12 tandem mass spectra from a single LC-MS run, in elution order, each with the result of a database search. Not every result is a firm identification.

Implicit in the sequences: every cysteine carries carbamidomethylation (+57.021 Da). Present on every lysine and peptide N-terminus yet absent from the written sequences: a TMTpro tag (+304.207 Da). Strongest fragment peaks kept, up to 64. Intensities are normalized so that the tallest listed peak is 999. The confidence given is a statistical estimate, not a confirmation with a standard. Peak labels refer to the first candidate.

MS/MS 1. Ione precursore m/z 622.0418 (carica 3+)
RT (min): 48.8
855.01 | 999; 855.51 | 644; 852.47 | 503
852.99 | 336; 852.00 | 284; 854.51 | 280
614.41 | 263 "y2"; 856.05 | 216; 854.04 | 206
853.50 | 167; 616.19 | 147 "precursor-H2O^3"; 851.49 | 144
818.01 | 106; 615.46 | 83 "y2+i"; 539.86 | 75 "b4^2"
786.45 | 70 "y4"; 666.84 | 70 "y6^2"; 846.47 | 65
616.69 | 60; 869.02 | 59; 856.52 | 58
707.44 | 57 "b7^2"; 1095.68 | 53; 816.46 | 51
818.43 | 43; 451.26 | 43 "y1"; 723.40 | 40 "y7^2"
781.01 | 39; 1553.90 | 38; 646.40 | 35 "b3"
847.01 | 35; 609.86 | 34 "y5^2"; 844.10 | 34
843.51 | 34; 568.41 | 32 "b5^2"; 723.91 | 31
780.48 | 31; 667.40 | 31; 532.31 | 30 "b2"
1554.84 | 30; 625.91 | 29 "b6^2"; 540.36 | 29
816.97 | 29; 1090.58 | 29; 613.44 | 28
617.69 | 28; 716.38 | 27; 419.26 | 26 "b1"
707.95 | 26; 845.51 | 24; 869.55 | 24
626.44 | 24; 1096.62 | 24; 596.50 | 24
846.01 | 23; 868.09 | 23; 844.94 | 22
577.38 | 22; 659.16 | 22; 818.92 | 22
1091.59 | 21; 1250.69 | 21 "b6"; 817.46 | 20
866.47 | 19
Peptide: NLNKGDYK, probable, 90%
Calculated monoisotopic mass: 1863.1036 Da; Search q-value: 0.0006; Neutral mass: 1863.104 Da; Order taken from the database: none

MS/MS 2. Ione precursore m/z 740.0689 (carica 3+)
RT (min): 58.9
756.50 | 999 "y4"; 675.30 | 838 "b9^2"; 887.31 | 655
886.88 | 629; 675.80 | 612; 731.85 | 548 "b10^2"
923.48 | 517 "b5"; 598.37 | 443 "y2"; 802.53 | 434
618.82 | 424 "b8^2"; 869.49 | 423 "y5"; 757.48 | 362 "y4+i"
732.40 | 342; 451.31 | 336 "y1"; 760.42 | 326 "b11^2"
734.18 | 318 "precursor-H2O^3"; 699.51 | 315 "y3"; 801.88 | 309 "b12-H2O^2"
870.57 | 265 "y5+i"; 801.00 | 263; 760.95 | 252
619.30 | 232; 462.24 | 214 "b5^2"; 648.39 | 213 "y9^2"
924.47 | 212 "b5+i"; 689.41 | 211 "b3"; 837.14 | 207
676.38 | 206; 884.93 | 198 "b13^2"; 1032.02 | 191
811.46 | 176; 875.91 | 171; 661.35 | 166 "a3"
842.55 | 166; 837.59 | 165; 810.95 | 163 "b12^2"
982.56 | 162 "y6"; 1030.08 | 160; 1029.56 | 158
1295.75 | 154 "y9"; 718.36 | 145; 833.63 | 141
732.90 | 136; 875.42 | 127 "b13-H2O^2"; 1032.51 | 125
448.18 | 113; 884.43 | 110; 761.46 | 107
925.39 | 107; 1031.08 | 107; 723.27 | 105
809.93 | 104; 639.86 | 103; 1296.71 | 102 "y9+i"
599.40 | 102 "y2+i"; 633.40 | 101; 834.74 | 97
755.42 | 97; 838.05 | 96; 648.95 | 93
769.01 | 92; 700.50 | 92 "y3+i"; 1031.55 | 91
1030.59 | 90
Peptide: HSCPHPSEILGTFK, secure, 99%
Calculated monoisotopic mass: 2217.1862 Da; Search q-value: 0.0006; Neutral mass: 2217.185 Da; Order taken from the database: H1-C3, P4-H5, P6-E8

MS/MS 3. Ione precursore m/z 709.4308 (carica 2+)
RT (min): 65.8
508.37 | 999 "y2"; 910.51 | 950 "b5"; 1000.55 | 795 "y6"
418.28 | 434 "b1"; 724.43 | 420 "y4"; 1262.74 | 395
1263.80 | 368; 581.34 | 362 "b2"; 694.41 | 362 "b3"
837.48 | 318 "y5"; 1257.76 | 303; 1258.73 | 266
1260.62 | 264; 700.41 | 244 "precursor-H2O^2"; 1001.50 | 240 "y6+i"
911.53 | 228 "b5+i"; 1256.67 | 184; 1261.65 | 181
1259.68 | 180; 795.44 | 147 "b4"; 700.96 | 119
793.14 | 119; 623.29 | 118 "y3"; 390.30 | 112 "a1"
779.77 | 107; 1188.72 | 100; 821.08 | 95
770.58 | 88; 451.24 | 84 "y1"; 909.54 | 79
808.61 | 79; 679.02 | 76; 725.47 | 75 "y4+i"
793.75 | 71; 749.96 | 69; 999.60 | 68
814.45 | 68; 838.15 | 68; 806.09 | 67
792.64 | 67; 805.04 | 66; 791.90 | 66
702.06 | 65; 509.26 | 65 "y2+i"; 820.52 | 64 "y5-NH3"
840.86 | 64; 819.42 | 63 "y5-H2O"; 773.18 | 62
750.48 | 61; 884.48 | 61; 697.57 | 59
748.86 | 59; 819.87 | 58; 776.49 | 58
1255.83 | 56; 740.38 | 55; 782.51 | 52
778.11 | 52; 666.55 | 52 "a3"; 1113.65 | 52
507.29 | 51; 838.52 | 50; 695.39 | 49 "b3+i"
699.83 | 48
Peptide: IYITDGK, secure, 99%
Calculated monoisotopic mass: 1416.8474 Da; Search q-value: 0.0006; Neutral mass: 1416.847 Da; Order taken from the database: none

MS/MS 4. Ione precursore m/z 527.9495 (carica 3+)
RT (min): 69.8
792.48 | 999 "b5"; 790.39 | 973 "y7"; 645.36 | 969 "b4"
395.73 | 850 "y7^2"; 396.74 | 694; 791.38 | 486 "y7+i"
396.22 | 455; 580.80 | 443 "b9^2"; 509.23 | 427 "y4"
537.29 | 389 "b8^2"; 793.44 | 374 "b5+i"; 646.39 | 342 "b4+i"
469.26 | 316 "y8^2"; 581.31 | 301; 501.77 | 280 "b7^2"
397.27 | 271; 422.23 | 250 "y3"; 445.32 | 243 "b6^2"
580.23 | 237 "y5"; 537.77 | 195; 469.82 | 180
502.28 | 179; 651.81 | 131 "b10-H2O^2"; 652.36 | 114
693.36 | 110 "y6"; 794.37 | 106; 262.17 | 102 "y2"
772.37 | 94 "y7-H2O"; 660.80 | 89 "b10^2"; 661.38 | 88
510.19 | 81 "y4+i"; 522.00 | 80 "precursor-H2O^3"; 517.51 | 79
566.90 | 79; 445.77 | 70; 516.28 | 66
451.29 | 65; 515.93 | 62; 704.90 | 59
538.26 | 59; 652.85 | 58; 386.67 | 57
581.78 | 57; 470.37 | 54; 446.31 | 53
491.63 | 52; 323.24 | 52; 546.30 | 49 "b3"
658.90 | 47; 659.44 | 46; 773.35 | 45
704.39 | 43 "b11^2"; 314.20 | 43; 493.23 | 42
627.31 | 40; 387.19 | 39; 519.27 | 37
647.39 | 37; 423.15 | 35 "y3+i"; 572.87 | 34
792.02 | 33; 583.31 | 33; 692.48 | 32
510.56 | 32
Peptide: GPSVFPLASCSR, secure, 99%
Calculated monoisotopic mass: 1580.8306 Da; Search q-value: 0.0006; Neutral mass: 1580.827 Da; Order taken from the database: G1-S3

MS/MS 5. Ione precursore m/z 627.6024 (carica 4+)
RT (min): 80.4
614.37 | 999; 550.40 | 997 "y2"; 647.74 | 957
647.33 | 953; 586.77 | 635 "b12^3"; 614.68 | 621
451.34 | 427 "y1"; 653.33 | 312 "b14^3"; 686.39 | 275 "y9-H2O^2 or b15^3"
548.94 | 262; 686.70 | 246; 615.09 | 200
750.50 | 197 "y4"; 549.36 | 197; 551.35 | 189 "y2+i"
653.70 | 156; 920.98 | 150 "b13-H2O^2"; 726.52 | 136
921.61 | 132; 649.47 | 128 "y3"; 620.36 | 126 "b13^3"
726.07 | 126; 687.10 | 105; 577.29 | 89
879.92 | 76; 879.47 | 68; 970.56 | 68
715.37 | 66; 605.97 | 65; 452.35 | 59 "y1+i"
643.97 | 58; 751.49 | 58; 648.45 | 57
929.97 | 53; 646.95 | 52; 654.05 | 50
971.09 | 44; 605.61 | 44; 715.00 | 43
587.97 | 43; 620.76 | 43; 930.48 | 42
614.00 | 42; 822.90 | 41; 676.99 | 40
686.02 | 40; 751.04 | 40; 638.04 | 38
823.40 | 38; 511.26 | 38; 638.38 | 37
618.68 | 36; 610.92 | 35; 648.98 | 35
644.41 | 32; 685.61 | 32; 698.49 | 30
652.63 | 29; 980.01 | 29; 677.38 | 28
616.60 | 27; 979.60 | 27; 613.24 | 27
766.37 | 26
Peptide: GHFQNTEFHELITVVK, probable, 90%
Calculated monoisotopic mass: 2506.3829 Da; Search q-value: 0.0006; Neutral mass: 2506.380 Da; Order taken from the database: G1-I12

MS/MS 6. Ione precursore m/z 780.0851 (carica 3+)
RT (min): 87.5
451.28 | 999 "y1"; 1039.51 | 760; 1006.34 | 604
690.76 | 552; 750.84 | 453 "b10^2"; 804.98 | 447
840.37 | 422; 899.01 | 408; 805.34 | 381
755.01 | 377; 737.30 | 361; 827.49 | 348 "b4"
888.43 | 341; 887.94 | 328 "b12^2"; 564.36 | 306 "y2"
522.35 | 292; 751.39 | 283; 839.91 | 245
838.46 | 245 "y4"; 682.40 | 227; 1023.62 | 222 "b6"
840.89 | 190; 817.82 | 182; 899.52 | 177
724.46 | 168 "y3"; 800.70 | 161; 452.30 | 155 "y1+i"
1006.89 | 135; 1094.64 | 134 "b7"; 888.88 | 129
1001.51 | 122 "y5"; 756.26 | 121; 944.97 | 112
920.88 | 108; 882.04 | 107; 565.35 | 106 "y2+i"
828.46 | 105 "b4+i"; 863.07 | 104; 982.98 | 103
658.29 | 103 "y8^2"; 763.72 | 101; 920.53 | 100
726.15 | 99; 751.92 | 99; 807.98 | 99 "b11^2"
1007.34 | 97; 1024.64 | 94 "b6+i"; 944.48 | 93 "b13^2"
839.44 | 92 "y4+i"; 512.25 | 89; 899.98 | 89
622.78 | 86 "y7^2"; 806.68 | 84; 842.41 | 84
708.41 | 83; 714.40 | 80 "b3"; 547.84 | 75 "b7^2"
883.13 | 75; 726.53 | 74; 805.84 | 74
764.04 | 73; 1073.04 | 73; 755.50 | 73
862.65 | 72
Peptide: YVM[Oxidation]LPVADQYNCIK, secure, 99%
Calculated monoisotopic mass: 2337.2358 Da; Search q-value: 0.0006; Neutral mass: 2337.233 Da; Order taken from the database: Y1-M3, P5-V6, D8-Q9

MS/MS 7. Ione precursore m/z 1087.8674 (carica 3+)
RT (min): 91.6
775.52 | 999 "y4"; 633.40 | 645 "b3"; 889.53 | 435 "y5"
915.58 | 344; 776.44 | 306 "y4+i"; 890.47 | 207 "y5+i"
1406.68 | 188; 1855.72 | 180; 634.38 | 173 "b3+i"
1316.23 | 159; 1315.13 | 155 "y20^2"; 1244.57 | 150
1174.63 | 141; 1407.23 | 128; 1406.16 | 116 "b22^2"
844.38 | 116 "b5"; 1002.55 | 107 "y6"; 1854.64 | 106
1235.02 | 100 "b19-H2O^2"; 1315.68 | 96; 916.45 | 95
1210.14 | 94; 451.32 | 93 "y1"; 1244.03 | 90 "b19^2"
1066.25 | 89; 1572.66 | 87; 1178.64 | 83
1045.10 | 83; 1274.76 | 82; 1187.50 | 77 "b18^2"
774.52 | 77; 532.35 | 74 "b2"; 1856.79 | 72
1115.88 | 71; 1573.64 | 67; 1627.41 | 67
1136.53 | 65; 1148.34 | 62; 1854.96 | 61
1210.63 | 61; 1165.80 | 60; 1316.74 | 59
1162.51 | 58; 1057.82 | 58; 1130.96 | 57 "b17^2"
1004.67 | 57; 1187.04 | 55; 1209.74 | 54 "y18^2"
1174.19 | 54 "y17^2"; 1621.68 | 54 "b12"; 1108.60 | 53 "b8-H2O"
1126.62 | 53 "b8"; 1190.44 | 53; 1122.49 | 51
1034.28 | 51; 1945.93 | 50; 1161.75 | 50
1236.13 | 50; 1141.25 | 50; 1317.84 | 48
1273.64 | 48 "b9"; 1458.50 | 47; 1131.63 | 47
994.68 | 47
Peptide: NLTPNAPNM[Oxidation]CGMYCSDLLNPNLK, probable, 85%; NLTPNAPNMCGM[Oxidation]YCSDLLNPNLK, outside chance, 15%
Positional isomers that this scan does not fully resolve.
Calculated monoisotopic mass: 3260.5947 Da; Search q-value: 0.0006; Neutral mass: 3260.580 Da; Order taken from the database: N1-L2, P4-N5, P7-N8, C10-M12, Y13-L17, P20-L22

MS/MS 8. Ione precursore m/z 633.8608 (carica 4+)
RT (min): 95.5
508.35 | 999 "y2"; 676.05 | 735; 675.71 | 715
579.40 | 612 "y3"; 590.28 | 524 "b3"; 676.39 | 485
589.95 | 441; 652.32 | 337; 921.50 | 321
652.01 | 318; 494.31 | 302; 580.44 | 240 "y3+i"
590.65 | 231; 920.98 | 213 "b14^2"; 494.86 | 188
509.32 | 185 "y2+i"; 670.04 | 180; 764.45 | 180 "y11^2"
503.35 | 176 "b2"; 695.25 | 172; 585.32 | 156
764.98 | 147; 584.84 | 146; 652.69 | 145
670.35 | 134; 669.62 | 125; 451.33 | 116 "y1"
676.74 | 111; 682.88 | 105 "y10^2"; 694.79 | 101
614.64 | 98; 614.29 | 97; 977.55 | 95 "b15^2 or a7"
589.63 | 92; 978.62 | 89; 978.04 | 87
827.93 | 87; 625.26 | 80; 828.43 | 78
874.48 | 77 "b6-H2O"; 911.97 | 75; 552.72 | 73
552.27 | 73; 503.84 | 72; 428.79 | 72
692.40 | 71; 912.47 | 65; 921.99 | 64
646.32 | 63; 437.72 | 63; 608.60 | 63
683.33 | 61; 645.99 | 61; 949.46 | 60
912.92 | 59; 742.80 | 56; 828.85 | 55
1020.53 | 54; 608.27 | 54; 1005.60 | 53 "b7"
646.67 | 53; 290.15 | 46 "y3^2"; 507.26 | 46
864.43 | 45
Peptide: VVSQSSIYSQTENLIAGK, secure, 99%
Calculated monoisotopic mass: 2531.4092 Da; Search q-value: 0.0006; Neutral mass: 2531.414 Da; Order taken from the database: V1-V2, Q4-I7, S9-L14

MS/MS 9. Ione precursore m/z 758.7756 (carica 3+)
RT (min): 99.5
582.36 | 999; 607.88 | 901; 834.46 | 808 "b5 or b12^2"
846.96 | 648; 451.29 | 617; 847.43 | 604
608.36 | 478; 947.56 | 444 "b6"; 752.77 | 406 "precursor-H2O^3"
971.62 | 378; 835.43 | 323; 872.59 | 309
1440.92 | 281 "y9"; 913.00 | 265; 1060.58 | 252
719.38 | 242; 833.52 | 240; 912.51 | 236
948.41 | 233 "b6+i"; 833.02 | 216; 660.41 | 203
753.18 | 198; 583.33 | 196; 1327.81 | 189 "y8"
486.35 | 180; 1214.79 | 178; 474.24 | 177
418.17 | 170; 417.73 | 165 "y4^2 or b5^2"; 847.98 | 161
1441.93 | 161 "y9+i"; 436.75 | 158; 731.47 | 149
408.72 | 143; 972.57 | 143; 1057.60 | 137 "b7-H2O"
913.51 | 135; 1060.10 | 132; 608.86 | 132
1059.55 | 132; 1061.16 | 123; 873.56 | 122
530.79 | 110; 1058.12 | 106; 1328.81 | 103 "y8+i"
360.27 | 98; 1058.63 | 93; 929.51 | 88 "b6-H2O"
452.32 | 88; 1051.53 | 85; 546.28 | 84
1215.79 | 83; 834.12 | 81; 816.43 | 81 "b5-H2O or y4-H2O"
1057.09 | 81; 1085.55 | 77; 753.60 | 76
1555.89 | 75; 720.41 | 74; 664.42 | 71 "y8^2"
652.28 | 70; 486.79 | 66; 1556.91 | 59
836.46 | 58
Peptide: AVEVMIQHVENLKR, outside chance, 35%
Neutral mass: 2273.305 Da

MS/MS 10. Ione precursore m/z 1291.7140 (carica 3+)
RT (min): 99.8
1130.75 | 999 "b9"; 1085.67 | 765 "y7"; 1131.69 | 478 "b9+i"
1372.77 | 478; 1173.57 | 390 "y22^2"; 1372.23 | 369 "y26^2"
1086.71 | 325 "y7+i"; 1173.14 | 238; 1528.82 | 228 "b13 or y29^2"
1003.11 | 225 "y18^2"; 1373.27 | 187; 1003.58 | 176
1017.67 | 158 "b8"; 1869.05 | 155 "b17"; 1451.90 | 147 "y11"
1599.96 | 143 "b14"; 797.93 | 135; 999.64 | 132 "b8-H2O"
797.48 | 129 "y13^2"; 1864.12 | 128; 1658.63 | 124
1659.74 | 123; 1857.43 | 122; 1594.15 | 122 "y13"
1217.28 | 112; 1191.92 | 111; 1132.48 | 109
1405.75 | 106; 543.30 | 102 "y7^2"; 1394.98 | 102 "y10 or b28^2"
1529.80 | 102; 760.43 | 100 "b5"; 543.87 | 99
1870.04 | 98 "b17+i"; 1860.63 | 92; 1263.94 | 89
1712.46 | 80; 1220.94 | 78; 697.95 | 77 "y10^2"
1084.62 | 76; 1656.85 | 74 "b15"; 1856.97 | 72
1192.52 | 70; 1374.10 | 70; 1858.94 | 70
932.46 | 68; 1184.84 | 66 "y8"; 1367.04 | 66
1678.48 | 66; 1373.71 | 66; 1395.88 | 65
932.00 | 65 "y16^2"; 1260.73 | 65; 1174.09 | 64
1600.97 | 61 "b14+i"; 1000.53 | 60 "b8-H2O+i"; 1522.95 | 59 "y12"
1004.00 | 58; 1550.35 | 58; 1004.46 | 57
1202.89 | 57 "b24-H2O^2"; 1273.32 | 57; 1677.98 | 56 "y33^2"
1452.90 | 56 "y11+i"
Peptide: LTAGLGSLIPEGDAGPDAAGPDAAGPLVPGRPQVK, probable, 90%
Calculated monoisotopic mass: 3872.1293 Da; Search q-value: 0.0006; Taxon: Macaca mulatta; Neutral mass: 3872.120 Da; Order taken from the database: L1-T2, A3-L5, G6-L8, P10-D13, P16-D17, G20-D22, P26-L27, P29-K35

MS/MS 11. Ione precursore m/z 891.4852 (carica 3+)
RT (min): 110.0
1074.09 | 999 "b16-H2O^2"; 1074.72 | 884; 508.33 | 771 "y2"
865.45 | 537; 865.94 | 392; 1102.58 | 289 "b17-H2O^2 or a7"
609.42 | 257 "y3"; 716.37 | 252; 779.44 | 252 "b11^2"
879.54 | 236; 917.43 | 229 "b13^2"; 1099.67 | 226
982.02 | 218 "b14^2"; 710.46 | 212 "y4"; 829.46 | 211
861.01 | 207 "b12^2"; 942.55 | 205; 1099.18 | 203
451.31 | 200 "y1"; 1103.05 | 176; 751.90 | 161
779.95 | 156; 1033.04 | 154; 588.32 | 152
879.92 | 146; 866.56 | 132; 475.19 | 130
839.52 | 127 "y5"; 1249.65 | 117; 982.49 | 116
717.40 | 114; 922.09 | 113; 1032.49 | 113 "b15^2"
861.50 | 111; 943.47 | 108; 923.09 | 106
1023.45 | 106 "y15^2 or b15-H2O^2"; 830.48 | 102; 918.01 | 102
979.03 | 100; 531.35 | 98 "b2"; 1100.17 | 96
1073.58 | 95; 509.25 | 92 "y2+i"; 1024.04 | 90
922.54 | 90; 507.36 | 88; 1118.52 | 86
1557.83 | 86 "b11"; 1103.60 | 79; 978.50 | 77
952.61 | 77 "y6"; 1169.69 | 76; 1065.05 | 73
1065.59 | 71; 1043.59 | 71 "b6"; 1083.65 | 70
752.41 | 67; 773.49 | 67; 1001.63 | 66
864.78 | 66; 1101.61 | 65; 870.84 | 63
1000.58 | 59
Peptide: LLPNDWSADQLYLETTGK, probable, 90%
Calculated monoisotopic mass: 2671.4354 Da; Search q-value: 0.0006; Neutral mass: 2671.434 Da; Order taken from the database: L1-L2, P3-W6, S7-L11

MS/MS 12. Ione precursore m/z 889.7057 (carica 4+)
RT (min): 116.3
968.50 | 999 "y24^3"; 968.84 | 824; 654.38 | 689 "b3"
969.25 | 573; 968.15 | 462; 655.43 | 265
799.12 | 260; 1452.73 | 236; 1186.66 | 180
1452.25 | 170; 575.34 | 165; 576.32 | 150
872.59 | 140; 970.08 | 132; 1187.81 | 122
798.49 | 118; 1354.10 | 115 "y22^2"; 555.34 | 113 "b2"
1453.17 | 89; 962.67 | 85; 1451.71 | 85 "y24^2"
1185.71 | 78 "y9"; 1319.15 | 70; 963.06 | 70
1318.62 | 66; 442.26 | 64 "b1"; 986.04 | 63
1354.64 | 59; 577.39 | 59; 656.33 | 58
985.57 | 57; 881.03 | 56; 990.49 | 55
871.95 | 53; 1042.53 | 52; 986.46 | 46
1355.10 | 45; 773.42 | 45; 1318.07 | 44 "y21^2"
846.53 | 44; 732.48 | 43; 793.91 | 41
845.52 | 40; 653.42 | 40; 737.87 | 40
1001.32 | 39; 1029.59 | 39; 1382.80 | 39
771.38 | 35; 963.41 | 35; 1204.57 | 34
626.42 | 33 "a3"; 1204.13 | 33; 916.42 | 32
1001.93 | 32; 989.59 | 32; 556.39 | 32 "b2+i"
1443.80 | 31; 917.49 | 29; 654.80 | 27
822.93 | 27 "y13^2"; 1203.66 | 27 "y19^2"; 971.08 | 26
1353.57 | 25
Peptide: HLVPVANDCYIVLLDQDTNLMHSIWER, probable, 90%
Calculated monoisotopic mass: 3554.7975 Da; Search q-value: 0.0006; Neutral mass: 3554.794 Da; Order taken from the database: P4-V5, N7-D8, C9-L14, D15-T18, N19-R27

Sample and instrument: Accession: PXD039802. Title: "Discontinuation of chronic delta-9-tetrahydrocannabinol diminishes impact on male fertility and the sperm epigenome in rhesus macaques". Organism(s): Macaca mulatta. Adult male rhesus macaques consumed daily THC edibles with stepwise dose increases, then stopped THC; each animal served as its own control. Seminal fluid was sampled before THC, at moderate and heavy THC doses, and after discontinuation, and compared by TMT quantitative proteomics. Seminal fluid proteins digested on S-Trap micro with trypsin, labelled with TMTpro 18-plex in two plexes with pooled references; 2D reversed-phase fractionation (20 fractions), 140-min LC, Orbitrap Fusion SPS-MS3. Experimental condition: run type: fraction series; material: seminal fluid; mixed conditions: pre-THC, moderate THC, heavy THC and post-discontinuation samples plus pooled reference. Protease for the digest: trypsin. Instrument of acquisition: Orbitrap Fusion. The fragment scans are low resolution (about ±0.5 m/z).